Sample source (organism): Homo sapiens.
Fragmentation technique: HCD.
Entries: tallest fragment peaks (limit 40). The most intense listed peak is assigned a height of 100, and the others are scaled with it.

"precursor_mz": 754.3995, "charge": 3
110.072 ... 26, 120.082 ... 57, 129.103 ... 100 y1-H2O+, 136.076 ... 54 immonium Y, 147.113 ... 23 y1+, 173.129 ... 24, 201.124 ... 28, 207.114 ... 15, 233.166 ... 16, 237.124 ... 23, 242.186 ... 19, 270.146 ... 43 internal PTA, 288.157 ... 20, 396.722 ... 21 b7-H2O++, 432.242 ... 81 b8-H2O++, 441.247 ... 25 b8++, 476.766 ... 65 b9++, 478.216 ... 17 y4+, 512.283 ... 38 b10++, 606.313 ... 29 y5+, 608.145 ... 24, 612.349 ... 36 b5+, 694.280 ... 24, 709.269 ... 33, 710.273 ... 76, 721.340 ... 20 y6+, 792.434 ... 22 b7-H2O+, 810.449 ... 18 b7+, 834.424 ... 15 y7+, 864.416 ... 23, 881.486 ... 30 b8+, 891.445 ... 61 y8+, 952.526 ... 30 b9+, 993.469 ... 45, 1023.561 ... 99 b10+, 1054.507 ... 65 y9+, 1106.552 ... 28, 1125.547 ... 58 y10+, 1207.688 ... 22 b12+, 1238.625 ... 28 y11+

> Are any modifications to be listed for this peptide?
None to report.

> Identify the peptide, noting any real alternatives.
  RVINEPTAAALAYGLDKSEDK - 99%